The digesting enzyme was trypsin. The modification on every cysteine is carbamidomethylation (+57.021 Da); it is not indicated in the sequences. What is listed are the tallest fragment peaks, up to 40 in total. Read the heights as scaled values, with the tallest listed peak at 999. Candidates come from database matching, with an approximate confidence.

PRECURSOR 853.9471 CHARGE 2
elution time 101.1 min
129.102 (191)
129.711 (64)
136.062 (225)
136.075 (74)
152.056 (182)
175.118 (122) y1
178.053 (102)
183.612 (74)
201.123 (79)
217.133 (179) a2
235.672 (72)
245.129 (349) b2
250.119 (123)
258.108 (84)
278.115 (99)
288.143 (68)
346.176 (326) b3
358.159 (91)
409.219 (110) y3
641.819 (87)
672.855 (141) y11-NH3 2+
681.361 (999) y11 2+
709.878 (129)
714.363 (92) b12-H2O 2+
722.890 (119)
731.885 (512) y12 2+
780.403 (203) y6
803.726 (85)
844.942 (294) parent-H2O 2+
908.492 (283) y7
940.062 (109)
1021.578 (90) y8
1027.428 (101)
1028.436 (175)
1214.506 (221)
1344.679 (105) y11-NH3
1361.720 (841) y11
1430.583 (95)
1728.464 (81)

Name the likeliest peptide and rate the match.
PFTPNEIKNKEFSR (firm, 99%)

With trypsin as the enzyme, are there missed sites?
2, on the C-terminal side of K8 and K10.